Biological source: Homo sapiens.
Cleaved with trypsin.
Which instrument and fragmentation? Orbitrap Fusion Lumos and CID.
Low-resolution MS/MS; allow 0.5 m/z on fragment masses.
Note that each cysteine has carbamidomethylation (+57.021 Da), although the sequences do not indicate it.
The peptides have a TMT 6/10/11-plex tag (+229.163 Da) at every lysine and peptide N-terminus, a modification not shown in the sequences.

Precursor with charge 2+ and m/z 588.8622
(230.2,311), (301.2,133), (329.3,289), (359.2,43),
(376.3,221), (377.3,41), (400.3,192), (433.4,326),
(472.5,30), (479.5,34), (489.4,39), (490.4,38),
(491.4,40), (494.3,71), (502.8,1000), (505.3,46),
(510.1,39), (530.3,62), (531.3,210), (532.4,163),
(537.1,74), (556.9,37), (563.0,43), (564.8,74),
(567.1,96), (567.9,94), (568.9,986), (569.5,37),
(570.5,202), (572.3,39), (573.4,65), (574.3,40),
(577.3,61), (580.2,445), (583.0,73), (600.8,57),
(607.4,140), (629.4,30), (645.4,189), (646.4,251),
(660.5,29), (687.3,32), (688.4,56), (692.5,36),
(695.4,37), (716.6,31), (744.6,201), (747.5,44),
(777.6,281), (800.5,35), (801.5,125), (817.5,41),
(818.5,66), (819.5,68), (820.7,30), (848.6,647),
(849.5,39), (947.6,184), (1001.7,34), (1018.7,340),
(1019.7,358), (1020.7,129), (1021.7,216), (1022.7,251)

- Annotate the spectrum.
  - 376.3: y1
- 433.4: y2
- 532.4: y3
- 646.4: y4
- 777.6: y5
- 848.6: y6
- 329.3: b1
- 400.3: b2
- 531.3: b3
- 645.4: b4
- 744.6: b5
- 801.5: b6
- 629.4: y4-NH3
- 301.2: a1
- 580.2: p-H2O++
- 377.3: y1 M+1
- 849.5: y6 M+1

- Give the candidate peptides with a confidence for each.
  VAMNVGK 0.99

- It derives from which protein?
  General transcription factor 3C polypeptide 1 (GTF3C1, Q12789), residues 391 to 397.

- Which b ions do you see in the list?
  b1, b2, b3, b4, b5 and b6.

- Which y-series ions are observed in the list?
  y1, y2, y3, y4, y5 and y6.

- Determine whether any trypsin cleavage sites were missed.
  No missed cleavages.